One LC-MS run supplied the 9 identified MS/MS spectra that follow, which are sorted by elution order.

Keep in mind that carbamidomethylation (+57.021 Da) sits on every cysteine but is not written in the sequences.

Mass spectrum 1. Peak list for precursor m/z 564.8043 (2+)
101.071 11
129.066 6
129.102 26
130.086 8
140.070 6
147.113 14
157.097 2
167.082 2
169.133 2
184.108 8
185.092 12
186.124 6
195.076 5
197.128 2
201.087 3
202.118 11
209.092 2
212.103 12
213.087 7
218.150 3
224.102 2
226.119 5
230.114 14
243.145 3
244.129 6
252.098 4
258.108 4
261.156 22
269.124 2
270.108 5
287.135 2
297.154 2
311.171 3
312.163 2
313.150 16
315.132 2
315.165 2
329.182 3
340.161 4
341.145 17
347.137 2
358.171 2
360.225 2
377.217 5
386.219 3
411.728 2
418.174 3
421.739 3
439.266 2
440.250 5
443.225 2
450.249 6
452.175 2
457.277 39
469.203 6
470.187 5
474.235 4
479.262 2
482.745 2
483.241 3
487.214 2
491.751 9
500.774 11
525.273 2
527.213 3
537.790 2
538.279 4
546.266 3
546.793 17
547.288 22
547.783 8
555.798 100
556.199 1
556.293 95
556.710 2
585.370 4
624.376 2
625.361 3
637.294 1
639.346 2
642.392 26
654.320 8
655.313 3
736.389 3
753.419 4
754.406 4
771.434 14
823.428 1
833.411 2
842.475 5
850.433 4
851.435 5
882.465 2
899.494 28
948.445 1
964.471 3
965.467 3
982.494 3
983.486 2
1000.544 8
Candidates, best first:
- QTGAEGKPVNK (prob. 0.99)
Matched intensity: 78%
Bonds covered: 10 of 10
Fragment assignments:
  101.071 a1
  129.066 int(GA)
  129.102 y1-H2O
  130.086 y1-NH3
  147.113 y1
  169.133 int(PV-CO)
  186.124 int(GK)
  197.128 int(PV)
  201.087 int(AE)
  202.118 a2
  212.103 b2-H2O
  213.087 b2-NH3
  230.114 b2
  243.145 y2-H2O
  244.129 y2-NH3
  258.108 int(GAE)
  261.156 y2
  269.124 b3-H2O
  270.108 b3-NH3
  287.135 b3
  297.154 int(EGK-H2O)
  311.171 int(PVN)
  315.132 int(GAEG)
  315.165 int(EGK)
  340.161 b4-H2O
  341.145 b4-NH3
  358.171 b4
  360.225 y3
  377.217 y7-H2O(2+)
  386.219 y7(2+)
  421.739 y8(2+)
  439.266 y4-H2O
  440.250 y4-NH3
  450.249 y9(2+)
  457.277 y4
  469.203 b5-H2O
  470.187 b5-NH3
  482.745 b10-H2O(2+)
  483.241 b10-NH3(2+)
  487.214 b5
  491.751 b10(2+)
  500.774 y10(2+)
  527.213 b6-NH3
  555.798 precursor-H2O(2+)
  556.293 precursor-NH3(2+)
  585.370 y5
  625.361 y6-NH3
  642.392 y6
  654.320 b7-H2O
  753.419 y7-H2O
  754.406 y7-NH3
  771.434 y7
  842.475 y8
  850.433 b9-H2O
  882.465 y9-NH3
  899.494 y9
  965.467 b10-NH3
  982.494 b10
  1000.544 y10

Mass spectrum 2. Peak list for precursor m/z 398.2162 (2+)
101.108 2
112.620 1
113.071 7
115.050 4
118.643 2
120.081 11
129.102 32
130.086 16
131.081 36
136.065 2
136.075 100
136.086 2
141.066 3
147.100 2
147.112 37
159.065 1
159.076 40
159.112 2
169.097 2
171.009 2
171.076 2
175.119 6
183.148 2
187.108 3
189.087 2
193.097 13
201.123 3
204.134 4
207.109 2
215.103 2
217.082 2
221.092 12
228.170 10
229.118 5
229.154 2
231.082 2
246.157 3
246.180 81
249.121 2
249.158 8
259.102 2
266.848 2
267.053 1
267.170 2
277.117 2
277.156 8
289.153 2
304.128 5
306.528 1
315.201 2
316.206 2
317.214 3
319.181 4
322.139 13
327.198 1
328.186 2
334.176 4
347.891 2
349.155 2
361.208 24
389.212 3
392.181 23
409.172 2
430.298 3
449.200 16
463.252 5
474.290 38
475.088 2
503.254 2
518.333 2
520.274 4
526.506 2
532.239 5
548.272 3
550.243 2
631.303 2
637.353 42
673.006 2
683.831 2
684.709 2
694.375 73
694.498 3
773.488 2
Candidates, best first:
- TGYLDVK (prob. 0.99)
Matched intensity: 85%
Bonds covered: 6 of 6
Source protein: Ion transport domain-containing protein (AXG93_509s1530, A0A176W9B8)
Protein's organism: Marchantia polymorpha
Fragment assignments:
  101.108 imm K
  129.102 y1-H2O
  130.086 y1-NH3
  131.081 a2
  136.075 imm Y
  141.066 b2-H2O
  147.112 y1
  159.076 b2
  187.108 int(DV-CO)
  193.097 int(GY-CO)
  201.123 int(LD-CO)
  215.103 int(DV)
  221.092 int(GY)
  228.170 y2-H2O
  229.118 int(LD)
  229.154 y2-NH3
  246.180 y2
  249.158 int(YL-CO)
  277.156 int(YL)
  304.128 b3-H2O
  319.181 y5(2+)
  322.139 b3
  328.186 int(LDV)
  334.176 int(GYL)
  361.208 y3
  389.212 precursor-H2O(2+)
  392.181 int(YLD)
  449.200 int(GYLD)
  474.290 y4
  532.239 b5-H2O
  550.243 b5
  631.303 b6-H2O
  637.353 y5
  694.375 y6

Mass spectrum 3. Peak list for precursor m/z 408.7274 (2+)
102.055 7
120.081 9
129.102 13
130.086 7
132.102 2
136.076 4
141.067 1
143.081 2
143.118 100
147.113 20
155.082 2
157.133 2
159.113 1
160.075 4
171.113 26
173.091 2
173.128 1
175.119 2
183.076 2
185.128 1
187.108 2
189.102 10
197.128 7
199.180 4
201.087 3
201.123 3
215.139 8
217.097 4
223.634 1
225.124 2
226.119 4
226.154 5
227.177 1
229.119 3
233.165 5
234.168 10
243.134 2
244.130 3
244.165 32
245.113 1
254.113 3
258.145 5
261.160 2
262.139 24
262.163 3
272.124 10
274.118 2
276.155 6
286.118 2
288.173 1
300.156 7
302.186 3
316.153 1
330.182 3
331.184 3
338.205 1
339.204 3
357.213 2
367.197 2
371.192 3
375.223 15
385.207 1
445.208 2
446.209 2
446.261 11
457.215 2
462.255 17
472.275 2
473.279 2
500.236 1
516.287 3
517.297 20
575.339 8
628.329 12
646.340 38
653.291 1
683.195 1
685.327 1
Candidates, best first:
- GLEAALDK (prob. 0.99)
Matched intensity: 65%
Bonds covered: 6 of 7
Fragment assignments:
  102.055 imm E
  129.102 y1-H2O
  130.086 y1-NH3
  143.081 int(AA)
  143.118 a2
  147.113 y1
  157.133 int(AL-CO)
  171.113 b2
  173.091 int(EA-CO)
  183.076 int(EA-H2O)
  185.128 int(AL)
  201.087 int(EA)
  201.123 int(LD-CO)
  215.139 int(LE-CO)
  223.634 y4(2+)
  225.124 int(LE-H2O)
  229.119 int(LD)
  243.134 int(LE)
  244.130 y2-H2O
  245.113 y2-NH3
  254.113 int(EAA-H2O)
  262.139 y2
  272.124 int(EAA)
  300.156 b3
  357.213 y3-H2O
  371.192 b4
  375.223 y3
  385.207 int(LEAA)
  446.261 y4
  517.297 y5
  628.329 y6-H2O
  646.340 y6

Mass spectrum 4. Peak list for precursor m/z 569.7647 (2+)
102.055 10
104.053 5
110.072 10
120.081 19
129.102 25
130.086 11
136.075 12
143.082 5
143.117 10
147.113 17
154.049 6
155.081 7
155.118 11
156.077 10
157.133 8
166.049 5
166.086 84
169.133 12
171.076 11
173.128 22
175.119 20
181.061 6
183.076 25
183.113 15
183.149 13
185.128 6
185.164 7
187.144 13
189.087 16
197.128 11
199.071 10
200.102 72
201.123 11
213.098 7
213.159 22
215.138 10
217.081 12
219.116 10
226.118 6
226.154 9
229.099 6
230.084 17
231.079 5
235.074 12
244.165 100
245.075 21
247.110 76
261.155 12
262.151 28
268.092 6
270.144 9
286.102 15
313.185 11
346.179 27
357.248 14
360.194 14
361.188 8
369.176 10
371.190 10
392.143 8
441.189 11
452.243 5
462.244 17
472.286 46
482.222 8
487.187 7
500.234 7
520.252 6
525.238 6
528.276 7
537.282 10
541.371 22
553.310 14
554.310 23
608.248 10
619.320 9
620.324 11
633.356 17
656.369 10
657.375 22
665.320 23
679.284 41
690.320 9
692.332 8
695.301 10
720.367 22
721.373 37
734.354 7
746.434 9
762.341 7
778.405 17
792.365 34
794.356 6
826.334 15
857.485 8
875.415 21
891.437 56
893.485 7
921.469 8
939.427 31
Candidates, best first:
- AQLMTDAM(ox)NK (prob. 0.85)
- something unlisted (prob. 0.15)
Matched intensity: 15%
Bonds covered: 5 of 9
Source protein: alanine transaminase (AXG93_4620s2190, A0A176VX62)
Protein's organism: Marchantia polymorpha
Fragment assignments:
  104.053 imm M
  129.102 y1-H2O
  130.086 y1-NH3
  147.113 y1
  183.076 b2-NH3
  200.102 b2
  261.155 y2
  313.185 b3
  525.238 y9-H2O(2+)
  695.301 y6
  762.341 y7-CH4SO
  826.334 y7
  939.427 y8

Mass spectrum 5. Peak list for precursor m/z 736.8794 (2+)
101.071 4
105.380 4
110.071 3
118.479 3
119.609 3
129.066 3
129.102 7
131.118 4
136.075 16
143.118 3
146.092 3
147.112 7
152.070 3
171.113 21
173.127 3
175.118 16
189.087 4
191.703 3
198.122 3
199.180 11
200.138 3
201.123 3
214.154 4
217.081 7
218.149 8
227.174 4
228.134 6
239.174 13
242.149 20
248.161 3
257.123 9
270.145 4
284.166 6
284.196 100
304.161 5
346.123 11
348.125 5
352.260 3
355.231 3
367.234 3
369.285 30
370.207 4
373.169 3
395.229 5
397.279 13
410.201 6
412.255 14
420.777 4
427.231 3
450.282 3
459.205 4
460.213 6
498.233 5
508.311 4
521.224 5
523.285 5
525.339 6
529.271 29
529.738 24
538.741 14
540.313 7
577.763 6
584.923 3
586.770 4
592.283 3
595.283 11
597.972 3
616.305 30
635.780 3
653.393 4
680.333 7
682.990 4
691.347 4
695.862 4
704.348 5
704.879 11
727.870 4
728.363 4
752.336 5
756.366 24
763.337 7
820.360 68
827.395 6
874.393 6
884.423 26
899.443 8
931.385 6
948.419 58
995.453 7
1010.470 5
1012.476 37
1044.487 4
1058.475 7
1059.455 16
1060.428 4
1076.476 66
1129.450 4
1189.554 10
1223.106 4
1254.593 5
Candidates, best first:
- IGLIQQGM(ox)SPQER (prob. 0.99)
Matched intensity: 72%
Bonds covered: 11 of 12
Source protein: Protein translocase subunit SecA (Mp_5g09750, A0AAF6BGP6)
Protein's organism: Marchantia polymorpha
Fragment assignments:
  101.071 imm Q
  143.118 a2
  171.113 b2
  175.118 y1
  199.180 int(LI-CO)
  214.154 int(IQ-CO)
  227.174 int(LI)
  242.149 int(IQ)
  257.123 int(QQ)
  284.196 b3
  304.161 y2
  355.231 int(LIQ)
  369.285 a4
  370.207 int(IQQ)
  373.169 y6-H2O(2+)
  397.279 b4
  412.255 int(GLIQ)
  427.231 int(IQQG)
  508.311 b5-NH3
  525.339 b5
  529.271 y4
  529.738 y9-H2O(2+)
  538.741 y9(2+)
  586.770 y10-NH3(2+)
  595.283 y10(2+)
  616.305 y5
  653.393 b6
  680.333 y12(2+)
  704.879 precursor-CH4SO(2+)
  727.870 precursor-H2O(2+)
  728.363 precursor-NH3(2+)
  756.366 y7-CH4SO
  763.337 y6
  820.360 y7
  884.423 y8-CH4SO
  931.385 y8-NH3
  948.419 y8
  1012.476 y9-CH4SO
  1058.475 y9-H2O
  1059.455 y9-NH3
  1076.476 y9
  1189.554 y10

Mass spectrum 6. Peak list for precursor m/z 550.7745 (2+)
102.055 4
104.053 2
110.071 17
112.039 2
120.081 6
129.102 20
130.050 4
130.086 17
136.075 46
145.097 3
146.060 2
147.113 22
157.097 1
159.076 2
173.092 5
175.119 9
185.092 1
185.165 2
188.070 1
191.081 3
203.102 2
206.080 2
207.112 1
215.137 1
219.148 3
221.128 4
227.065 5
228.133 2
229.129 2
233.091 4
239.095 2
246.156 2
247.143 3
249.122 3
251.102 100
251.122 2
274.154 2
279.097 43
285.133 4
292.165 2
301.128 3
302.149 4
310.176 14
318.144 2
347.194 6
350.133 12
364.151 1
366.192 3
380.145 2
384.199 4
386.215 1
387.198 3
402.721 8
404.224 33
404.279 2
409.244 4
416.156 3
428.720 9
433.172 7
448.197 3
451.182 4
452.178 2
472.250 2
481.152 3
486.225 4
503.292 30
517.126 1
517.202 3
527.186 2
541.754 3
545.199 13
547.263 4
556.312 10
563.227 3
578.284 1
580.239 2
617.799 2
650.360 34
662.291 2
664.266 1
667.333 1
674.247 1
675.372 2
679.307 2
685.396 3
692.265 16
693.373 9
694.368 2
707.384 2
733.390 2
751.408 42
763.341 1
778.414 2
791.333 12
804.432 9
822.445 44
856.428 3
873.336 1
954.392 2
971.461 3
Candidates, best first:
- DYATFVGTAR (prob. 0.99)
Matched intensity: 63%
Bonds covered: 7 of 9
Source protein: E2 ubiquitin-conjugating enzyme (AXG93_1162s1180, A0A176WSI8)
Protein's organism: Marchantia polymorpha
Fragment assignments:
  120.081 imm F
  129.102 int(VG-CO)
  136.075 imm Y
  145.097 int(AT-CO)
  157.097 int(VG)
  159.076 int(GT)
  173.092 int(AT)
  175.119 y1
  219.148 int(FV-CO)
  221.128 int(TF-CO)
  229.129 y2-NH3
  246.156 y2
  247.143 int(FV)
  249.122 int(TF)
  251.102 a2
  279.097 b2
  350.133 b3
  386.215 y4-H2O
  387.198 y4-NH3
  402.721 y8-H2O(2+)
  404.224 y4
  433.172 b4-H2O
  451.182 b4
  503.292 y5
  580.239 b5-H2O
  650.360 y6
  679.307 b6-H2O
  751.408 y7
  804.432 y8-H2O
  822.445 y8

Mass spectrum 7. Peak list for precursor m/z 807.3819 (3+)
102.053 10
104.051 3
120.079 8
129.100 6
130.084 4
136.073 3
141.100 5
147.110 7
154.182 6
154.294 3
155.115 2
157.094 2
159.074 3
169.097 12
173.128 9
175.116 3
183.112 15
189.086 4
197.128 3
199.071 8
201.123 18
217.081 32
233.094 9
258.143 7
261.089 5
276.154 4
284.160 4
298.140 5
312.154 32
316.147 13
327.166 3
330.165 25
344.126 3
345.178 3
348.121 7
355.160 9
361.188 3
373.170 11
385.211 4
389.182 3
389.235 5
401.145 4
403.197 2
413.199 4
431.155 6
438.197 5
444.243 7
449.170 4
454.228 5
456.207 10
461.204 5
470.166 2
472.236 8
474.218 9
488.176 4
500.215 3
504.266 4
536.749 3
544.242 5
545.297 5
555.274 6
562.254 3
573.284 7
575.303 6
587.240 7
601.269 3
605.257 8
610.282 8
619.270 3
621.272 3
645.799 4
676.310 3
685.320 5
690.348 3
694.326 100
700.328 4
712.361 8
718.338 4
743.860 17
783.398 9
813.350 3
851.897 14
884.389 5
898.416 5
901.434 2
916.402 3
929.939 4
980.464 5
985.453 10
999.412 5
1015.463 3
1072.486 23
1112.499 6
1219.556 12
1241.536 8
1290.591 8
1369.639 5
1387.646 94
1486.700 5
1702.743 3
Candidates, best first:
- LSEMTGVSEVPAFSSDAHADLEK (prob. 0.99)
Matched intensity: 79%
Bonds covered: 20 of 22
Source protein: Adenylosuccinate lyase (AXG93_2752s1670, A0A176VV32)
Protein's organism: Marchantia polymorpha
Fragment assignments:
  102.053 imm E
  104.051 imm M
  120.079 imm F
  129.100 y1-H2O
  130.084 y1-NH3
  147.110 y1
  169.097 int(PA)
  173.128 a2
  183.112 b2-H2O
  189.086 int(SE-CO)
  197.128 int(VP)
  199.071 int(SE-H2O)
  201.123 b2
  217.081 int(SE)
  233.094 int(MT)
  258.143 y2-H2O
  261.089 int(EM)
  276.154 y2
  298.140 int(VSE-H2O)
  312.154 b3-H2O
  316.147 int(VSE)
  330.165 b3
  345.178 int(TGVS)
  348.121 int(SEM)
  373.170 int(GVSE)
  389.182 int(MTGV)
  389.235 y3
  403.197 int(PAFS)
  413.199 int(SEVP)
  449.170 int(SEMT)
  461.204 b4
  504.266 y4
  536.749 y10(2+)
  544.242 b5-H2O
  562.254 b5
  575.303 y5
  601.269 b6-H2O
  605.257 int(PAFSSD)
  610.282 y11(2+)
  619.270 b6
  645.799 y12(2+)
  685.320 y13-H2O(2+)
  690.348 a7
  694.326 y13(2+)
  700.328 b7-H2O
  712.361 y6
  718.338 b7
  743.860 y14(2+)
  783.398 y7
  851.897 y16(2+)
  898.416 y8
  901.434 y17(2+)
  916.402 b9-H2O
  929.939 y18(2+)
  980.464 y19(2+)
  985.453 y9
  1015.463 b10-H2O
  1072.486 y10
  1219.556 y11
  1290.591 y12
  1369.639 y13-H2O
  1387.646 y13
  1486.700 y14

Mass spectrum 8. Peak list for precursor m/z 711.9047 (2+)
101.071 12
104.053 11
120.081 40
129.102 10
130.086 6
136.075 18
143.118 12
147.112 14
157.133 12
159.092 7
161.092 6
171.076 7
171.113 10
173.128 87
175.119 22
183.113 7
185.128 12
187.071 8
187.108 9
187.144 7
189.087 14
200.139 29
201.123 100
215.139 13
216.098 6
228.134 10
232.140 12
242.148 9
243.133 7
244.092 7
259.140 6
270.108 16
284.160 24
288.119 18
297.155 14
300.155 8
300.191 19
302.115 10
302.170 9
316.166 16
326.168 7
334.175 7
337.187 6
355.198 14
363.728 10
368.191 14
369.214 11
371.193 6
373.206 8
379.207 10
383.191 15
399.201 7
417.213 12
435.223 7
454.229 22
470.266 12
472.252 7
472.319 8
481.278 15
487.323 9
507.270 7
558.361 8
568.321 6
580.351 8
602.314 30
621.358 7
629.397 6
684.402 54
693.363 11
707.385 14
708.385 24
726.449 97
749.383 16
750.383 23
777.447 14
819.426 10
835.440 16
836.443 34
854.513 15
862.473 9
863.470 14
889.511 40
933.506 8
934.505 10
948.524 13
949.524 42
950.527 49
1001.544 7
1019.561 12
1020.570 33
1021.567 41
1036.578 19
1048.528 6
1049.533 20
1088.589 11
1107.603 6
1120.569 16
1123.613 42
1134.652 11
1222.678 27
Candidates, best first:
- TVVSFYPAAGAIVK (prob. 0.99)
Matched intensity: 39%
Bonds covered: 9 of 13
Source protein: Uncharacterized protein (Mp_5g08930, A0AAF6BGF4)
Protein's organism: Marchantia polymorpha
Fragment assignments:
  120.081 imm F
  129.102 y1-H2O
  130.086 y1-NH3
  136.075 imm Y
  147.112 y1
  173.128 a2
  183.113 b2-H2O
  201.123 b2
  242.148 int(GAI)
  297.155 int(PAAG)
  300.191 b3
  316.166 int(VSF-H2O)
  334.175 int(VSF)
  363.728 y8(2+)
  368.191 int(PAAGA)
  369.214 b4-H2O
  481.278 int(PAAGAI)
  487.323 y5
  558.361 y6
  629.397 y7
  726.449 y8
  889.511 y9
  1019.561 y10-NH3
  1036.578 y10
  1123.613 y11
  1222.678 y12

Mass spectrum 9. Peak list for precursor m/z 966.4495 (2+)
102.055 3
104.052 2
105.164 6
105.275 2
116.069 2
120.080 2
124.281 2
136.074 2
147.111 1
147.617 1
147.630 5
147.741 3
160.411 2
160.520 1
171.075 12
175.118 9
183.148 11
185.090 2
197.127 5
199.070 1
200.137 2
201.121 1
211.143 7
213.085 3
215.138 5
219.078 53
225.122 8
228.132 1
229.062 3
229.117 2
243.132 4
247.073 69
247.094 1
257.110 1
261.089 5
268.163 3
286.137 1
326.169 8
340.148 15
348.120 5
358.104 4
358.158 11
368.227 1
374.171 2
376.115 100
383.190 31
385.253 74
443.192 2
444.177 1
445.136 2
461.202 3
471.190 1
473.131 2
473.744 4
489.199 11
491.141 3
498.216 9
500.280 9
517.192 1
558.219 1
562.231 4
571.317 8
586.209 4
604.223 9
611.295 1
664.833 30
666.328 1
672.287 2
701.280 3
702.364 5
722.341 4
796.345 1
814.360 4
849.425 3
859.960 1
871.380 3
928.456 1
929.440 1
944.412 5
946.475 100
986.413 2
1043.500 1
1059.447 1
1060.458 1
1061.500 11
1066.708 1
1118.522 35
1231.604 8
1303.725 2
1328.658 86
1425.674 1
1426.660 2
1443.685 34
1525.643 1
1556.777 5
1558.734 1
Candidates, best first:
- DMEIDPLGDPFMADPLR (prob. 0.99)
Matched intensity: 90%
Bonds covered: 13 of 16
Fragment assignments:
  102.055 imm E
  104.052 imm M
  120.080 imm F
  175.118 y1
  183.148 int(PL-CO)
  185.090 int(DP-CO)
  201.121 int(ID-CO)
  211.143 int(PL)
  213.085 int(DP)
  215.138 int(EI-CO)
  219.078 a2
  225.122 int(EI-H2O)
  229.062 b2-H2O
  229.117 int(ID)
  243.132 int(EI)
  247.073 b2
  261.089 int(ME)
  268.163 int(PLG)
  286.137 int(LGD)
  326.169 int(IDP)
  340.148 int(EID-H2O)
  348.120 a3
  358.104 b3-H2O
  358.158 int(EID)
  368.227 y3-NH3
  374.171 int(MEI)
  376.115 b3
  383.190 int(DPLG)
  385.253 y3
  461.202 a4
  471.190 b4-H2O
  473.744 y8(2+)
  489.199 b4
  500.280 y4
  562.231 int(PFMAD)
  571.317 y5
  586.209 b5-H2O
  604.223 b5
  664.833 y12(2+)
  701.280 b6
  722.341 y13(2+)
  796.345 b7-H2O
  814.360 b7
  849.425 y7
  871.380 b8
  929.440 y8-NH3
  946.475 y8
  986.413 b9
  1043.500 y9-H2O
  1061.500 y9
  1118.522 y10
  1231.604 y11
  1328.658 y12
  1425.674 y13-H2O
  1426.660 y13-NH3
  1443.685 y13
  1556.777 y14

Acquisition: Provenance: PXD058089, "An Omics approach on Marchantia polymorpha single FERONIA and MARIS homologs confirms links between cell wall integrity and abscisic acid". Biological source: Marchantia polymorpha. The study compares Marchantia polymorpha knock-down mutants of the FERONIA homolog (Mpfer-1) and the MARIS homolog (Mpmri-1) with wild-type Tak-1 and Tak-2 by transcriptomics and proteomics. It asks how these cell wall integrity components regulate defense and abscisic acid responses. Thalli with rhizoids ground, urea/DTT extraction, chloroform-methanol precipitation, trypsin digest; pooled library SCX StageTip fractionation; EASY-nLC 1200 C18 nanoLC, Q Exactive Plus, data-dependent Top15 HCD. Experimental condition: run type: fraction series; material: thallus with rhizoids; pooled conditions: Tak-1, Tak-2, Mpfer-1, Mpmri-1; extract: strong cation exchange fractionation; fraction: SCX fraction 5. Proteins were digested with trypsin. Instrument: Q Exactive Plus; fragmentation: HCD.